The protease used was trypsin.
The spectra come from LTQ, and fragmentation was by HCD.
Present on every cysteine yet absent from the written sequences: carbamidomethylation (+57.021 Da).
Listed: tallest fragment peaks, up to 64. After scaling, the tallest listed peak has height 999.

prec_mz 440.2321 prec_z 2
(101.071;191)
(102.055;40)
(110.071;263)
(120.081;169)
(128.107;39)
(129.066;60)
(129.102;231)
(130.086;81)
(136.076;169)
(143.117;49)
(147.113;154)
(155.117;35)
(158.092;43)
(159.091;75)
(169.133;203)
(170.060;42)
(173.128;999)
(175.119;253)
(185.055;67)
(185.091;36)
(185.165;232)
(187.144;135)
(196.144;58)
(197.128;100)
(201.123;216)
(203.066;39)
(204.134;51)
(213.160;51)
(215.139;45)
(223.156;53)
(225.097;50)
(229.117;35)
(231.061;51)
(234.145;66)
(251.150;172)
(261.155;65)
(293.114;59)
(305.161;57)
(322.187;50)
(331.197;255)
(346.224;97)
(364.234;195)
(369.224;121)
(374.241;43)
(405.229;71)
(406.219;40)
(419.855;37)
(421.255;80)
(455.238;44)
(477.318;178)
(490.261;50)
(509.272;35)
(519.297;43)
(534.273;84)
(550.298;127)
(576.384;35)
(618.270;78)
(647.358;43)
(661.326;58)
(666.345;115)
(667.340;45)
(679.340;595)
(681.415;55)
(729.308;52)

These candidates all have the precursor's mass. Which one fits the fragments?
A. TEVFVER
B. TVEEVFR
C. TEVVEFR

Final answer: B, TVEEVFR. Per candidate, the matched b and y ions number 2 for A, 6 for B and 3 for C.

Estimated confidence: confident
Labelled peaks:
  102.06 immonium E
  120.08 immonium F
  158.09 y1-17
  173.13 a2
  175.12 y1
  201.12 b2
  305.16 y2-17
  322.19 y2
  421.26 y3
  550.30 y4
  661.33 y5-18
  679.34 y5